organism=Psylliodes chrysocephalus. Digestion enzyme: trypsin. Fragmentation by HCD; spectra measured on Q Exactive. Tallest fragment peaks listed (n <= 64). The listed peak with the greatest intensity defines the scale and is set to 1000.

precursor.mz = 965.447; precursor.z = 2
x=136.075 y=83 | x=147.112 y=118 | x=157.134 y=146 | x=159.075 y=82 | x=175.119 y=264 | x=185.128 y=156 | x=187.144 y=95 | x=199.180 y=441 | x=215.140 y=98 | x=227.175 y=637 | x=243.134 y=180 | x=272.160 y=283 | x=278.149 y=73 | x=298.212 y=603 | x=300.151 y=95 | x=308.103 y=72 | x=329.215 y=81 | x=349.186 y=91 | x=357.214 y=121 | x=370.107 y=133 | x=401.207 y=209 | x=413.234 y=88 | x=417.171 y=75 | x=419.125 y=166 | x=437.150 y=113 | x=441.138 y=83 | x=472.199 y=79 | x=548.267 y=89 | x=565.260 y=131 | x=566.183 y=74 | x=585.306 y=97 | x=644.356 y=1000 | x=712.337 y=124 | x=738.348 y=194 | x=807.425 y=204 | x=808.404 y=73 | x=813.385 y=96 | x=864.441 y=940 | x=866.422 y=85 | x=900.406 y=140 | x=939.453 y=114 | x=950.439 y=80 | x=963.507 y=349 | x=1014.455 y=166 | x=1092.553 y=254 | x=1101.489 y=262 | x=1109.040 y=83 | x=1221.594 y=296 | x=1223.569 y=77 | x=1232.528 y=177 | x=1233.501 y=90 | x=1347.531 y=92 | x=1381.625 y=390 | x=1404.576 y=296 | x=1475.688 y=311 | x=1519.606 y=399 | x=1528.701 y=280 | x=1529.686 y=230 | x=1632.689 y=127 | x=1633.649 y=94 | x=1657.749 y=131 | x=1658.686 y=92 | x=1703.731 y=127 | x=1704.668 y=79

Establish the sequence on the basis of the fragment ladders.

The precursor sits at m/z 965.447 with charge 2+, so the neutral mass is 1928.879 Da.

The y series is read from the C-terminus and starts from water plus a proton (19.018):
y1 147.112: +128.094 = K
y2 278.149: +131.037 = M
y3 349.186: +71.037 = A
y5 565.260: +216.074 = a mass that would fit D + T, or E + S
y6 712.337: +147.077 = F
y7 813.385: +101.048 = T
y8 900.406: +87.021 = S
y9 1014.455: +114.049 = N
y10 1101.489: +87.034 = S
y11 1232.528: +131.039 = M
y13 1404.576: +172.048 = a mass that would fit D + G
y14 1519.606: +115.030 = D
y15 1632.689: +113.083 = L/I
y16 1703.731: +71.042 = A
Mass difference, last y ion to MH+: 226.16 = possibly L/I + L/I

We read the b series from the N-terminus, starting from a proton (1.007):
b2 227.175: +226.168 = possibly L/I + L/I
b3 298.212: +71.037 = A

What the steps support is (226.168 Da)ALD(172.048 Da)MSNSTF(216.074 Da)AMK; they leave the rest open. Each L may be isoleucine.

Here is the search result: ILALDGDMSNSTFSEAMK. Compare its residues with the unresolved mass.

- IL: calculated 226.168, observed 226.168
- GD: calculated 172.048, observed 172.048
- SE: calculated 216.075, observed 216.074
The peptide's calculated mass is 1928.886 Da.

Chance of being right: 0.99
Identified fragments:
y1 147.112
a2 199.180
b2 227.175
y2 278.149
b3 298.212
y3 349.186
internal DGDM 419.125
y5 565.260
y6 712.337
y7 813.385
y8 900.406
y9 1014.455
y10 1101.489
y11 1232.528
y13 1404.576
y14 1519.606
y15 1632.689
y16 1703.731